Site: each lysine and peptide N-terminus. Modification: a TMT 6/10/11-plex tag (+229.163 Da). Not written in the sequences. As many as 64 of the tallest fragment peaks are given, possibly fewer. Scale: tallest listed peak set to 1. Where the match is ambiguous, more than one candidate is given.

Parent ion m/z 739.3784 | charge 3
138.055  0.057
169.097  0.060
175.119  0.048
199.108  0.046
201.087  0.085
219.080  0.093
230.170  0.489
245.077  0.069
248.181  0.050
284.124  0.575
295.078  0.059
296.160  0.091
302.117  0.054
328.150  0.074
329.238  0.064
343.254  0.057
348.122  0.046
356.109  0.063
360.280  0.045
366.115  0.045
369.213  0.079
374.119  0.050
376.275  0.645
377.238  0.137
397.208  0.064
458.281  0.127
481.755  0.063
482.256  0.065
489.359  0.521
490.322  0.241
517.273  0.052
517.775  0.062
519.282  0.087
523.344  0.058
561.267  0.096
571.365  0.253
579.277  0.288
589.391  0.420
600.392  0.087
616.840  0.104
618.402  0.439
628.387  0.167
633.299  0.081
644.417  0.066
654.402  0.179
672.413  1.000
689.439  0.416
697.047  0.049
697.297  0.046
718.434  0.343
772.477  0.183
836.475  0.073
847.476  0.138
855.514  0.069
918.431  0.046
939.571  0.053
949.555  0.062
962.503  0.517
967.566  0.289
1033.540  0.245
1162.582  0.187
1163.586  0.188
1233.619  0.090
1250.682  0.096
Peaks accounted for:
int(AE) 201.087
int(AM(+15.99)) 219.080
whole tag 230.170
int(ED) 245.077
int(M(+15.99)M(+15.99)) 295.078
int(EAM(+15.99)) 348.122
int(EED-H2O) 356.109
int(AM(+15.99)M(+15.99)) 366.115
int(EED) 374.119
y1 376.275
b1 377.238
y2 489.359
b2 490.322
b3 589.391
y3-H2O 600.392
y3 618.402
y4-NH3 672.413
y4 689.439
b4 718.434
y5-CH4SO 772.477
y5 836.475
b5 847.476
b6 962.503
b7 1033.540
b8 1162.582
b8 M+1 1163.586
b9 1233.619
Interpretation: FLVEEDAEAM(+15.99)M(+15.99)AELK
Match confidence: 0.99
Precursor mass error: -1.1 ppm
From protein: Troponin C, isoform 1 (TpnC41C, P47947)
Measured neutral mass: 2215.113 Da

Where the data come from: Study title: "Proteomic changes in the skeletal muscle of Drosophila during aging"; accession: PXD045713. The material is from Drosophila melanogaster. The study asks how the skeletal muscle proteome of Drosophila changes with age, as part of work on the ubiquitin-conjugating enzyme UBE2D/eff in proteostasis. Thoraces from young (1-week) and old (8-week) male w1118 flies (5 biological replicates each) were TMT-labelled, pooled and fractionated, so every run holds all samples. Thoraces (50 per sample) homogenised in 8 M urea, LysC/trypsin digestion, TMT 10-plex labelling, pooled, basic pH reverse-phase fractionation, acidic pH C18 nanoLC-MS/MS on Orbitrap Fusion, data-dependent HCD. Sample details: run type: fraction series; strain: w1118; material: thorax (skeletal muscle), male; mixed conditions: age 1 week and 8 weeks; fraction: 12. Proteins were proteolysed with trypsin. Fragmentation: HCD; instrument: Orbitrap Fusion.